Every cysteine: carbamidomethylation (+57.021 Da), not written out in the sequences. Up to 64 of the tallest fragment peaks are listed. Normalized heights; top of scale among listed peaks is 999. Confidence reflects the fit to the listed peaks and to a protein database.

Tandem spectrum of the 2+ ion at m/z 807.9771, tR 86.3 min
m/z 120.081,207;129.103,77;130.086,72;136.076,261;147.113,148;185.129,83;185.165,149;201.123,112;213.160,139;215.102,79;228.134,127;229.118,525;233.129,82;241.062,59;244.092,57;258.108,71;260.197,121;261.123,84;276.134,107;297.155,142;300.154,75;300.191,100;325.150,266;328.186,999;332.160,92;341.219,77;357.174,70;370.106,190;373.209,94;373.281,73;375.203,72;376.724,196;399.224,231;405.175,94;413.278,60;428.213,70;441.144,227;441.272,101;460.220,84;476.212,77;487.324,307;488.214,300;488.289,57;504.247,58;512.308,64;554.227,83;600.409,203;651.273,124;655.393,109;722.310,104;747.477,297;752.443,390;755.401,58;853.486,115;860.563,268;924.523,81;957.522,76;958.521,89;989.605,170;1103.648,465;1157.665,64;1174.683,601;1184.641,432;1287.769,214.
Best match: LDVLANELFINLLK (confident)
Formula: C76H127N17O21; Calculated mass: 1613.9392 Da; Error: +0.2 ppm; Observed mass: 1613.940 Da
Annotated peaks: 120.081 imm. F; 129.103 y1-H2O; 130.086 y1-NH3; 147.113 y1; 185.129 internal LA; 185.165 internal VL-CO; 201.123 a2; 213.160 internal VL; 215.102 internal DV; 228.134 internal IN; 229.118 b2; 244.092 internal NE; 260.197 y2; 300.191 a3; 328.186 b3; 341.219 internal INL; 357.174 internal NEL; 373.281 y3; 375.203 internal FIN; 399.224 internal DVLA; 413.278 a4; 428.213 internal LANE; 441.272 b4; 487.324 y4; 488.289 internal LFIN; 504.247 internal NELF; 512.308 b5; 600.409 y5; 747.477 y6; 755.401 b7; 860.563 y7; 989.605 y8; 1103.648 y9; 1157.665 y10-NH3; 1174.683 y10; 1287.769 y11

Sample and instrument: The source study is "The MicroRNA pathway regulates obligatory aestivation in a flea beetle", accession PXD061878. Taxonomy: Psylliodes chrysocephalus. Experimental condition: material: whole body, adult females (pool of 4). Proteolysis was carried out with trypsin. Acquired on Q Exactive with HCD.